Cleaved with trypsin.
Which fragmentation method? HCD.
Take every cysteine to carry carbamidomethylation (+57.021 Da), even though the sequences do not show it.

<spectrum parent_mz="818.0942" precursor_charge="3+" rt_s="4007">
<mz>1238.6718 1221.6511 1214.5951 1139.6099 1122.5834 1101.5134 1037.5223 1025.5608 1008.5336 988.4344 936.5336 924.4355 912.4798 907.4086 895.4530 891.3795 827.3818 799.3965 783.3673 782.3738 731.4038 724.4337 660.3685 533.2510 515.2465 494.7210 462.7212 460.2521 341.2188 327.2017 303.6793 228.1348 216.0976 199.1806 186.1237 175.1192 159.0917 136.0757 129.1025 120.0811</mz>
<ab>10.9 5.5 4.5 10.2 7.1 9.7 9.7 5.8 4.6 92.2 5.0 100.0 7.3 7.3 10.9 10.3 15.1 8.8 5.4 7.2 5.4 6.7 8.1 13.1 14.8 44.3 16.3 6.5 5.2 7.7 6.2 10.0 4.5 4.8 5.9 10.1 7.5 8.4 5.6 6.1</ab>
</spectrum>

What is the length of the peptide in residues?
Length: 22 residues.

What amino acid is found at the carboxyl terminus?
Arginine, symbol R.

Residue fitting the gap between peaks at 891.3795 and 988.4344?
The spacing of 97.0549 matches proline (P), whose residue mass is 97.0528.

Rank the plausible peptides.
  ADTNLGNILLNVLIPPNM(ox)PCTR [high]

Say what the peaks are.
924.4355: y8-64; 988.4344: y8; 494.7210: y8^2; 462.7212: y8-64^2; 827.3818: y7-64; 515.2465: b5; 533.2510: y4; 1238.6718: b12; 895.4530: b9-17; 891.3795: y7; 1139.6099: b11; 175.1192: y1; 228.1348: int(NL); 1101.5134: y9; 1037.5223: y9-64; 799.3965: b8; 327.2017: int(LNV); 912.4798: b9; 782.3738: b8-17; 1122.5834: b11-17; 1025.5608: b10; 1221.6511: b12-17; 341.2188: int(NIL); 1008.5336: b10-17; 216.0976: int(TN); 1214.5951: y10

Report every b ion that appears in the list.
b5, b8, b9, b10, b11 and b12.

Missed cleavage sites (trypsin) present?
There are none.

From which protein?
Nuclear pore complex protein Nup50 (NUP50, Q9UKX7, Homo sapiens), residues 397 to 418.